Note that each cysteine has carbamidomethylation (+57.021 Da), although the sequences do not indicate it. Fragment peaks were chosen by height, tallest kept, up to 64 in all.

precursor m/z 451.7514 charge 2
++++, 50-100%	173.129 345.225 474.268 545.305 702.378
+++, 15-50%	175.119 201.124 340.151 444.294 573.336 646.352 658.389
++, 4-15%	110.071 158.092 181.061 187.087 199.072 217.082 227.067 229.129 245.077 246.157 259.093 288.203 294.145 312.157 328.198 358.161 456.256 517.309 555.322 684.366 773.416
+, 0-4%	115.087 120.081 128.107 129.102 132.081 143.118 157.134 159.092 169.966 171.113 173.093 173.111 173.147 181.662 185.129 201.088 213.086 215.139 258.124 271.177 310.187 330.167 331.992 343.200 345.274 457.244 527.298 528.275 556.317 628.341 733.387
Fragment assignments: y1 (175.12) | y2 (246.16) | y3 (345.23) | y4 (444.29) | y5 (573.34) | y6 (702.38) | b2 (201.12) | b3 (330.17) | y1-NH3 (158.09) | y2-NH3 (229.13) | y3-NH3 (328.20) | y5-H2O (555.32) | y6-H2O (684.37) | b3-H2O (312.16) | a2 (173.13) | internal VA-CO (143.12) | internal VA (171.11) | internal EE (259.09) | internal EEV-H2O (340.15) | internal EEV (358.16)
Suggested sequence: SLEEVVAR
Probability: 99%
Competing matches: none found
Precursor error: +1.5 ppm
Intensity explained: 56%
Bonds covered: 6 of 7
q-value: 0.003
Protein match: Possible two component system response transcriptional positive regulator PhoP (phoP, P71814)
Taxon: Mycobacterium tuberculosis
Specificity: one end was not made by the enzyme
Stretches of unproven order: S1-L2

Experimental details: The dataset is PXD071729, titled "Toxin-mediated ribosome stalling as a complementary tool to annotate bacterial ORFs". The sample under study is from Mycobacterium tuberculosis H37Rv. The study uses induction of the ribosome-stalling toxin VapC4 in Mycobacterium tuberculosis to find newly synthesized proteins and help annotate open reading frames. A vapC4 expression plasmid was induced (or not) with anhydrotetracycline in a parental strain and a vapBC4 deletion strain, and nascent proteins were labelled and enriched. Proteins were cut into peptides with trypsin. Instrument = Orbitrap Eclipse.